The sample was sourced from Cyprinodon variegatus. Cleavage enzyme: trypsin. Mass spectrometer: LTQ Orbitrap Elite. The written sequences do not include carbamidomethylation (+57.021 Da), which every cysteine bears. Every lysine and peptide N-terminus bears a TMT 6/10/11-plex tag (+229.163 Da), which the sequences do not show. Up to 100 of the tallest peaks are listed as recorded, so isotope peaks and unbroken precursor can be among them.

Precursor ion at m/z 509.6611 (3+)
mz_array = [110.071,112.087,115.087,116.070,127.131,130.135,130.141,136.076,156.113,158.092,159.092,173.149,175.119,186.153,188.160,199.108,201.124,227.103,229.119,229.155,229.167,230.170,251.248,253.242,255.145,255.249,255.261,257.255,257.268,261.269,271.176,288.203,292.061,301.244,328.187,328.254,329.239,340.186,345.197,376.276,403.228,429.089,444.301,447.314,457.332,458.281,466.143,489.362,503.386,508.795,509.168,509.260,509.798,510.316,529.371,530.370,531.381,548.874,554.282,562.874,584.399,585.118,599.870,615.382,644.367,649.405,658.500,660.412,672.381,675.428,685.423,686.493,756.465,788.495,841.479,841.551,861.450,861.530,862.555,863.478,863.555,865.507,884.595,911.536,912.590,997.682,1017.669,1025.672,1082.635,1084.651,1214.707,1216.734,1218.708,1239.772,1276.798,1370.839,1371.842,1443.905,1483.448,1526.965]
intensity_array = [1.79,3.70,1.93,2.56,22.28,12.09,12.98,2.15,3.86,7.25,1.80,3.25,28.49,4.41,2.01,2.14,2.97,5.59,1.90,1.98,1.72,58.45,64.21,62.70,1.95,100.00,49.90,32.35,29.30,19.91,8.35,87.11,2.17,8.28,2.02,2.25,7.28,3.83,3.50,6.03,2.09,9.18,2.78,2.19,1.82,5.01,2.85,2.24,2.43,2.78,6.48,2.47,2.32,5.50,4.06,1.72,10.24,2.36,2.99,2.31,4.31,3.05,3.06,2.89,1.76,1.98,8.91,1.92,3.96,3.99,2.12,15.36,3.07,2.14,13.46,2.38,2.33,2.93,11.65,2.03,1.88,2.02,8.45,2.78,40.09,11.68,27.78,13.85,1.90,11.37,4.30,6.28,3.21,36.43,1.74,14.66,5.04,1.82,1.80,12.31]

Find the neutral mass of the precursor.
With 1.00728 as the proton mass, (m/z − 1.00728) × 3 = 1525.961 Da.

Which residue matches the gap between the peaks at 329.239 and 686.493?
For a gap of 357.254, the match is lysine (K) with a TMT 6/10/11-plex tag, with residue mass 357.258.

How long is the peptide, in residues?
9 residues.

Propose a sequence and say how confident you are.
VKPEIVDLR - 0.99

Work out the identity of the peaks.
112.087	imm R-NH3
127.131	reporter ion
130.135	reporter ion
130.141	reporter ion
158.092	y1-NH3
175.119	y1
230.170	whole tag
271.176	y2-NH3
288.203	y2
301.244	a1
328.187	int IVD
329.239	b1
340.186	int PEI
403.228	y3
554.282	int PEIVD
562.874	b6^2
599.870	y8^2
615.382	y5
658.500	a2
686.493	b2
841.479	y7
884.595	a4
912.590	b4
997.682	a5
1025.672	b5
1239.772	b7
1526.965	precursor

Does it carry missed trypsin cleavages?
Missed sites: 0.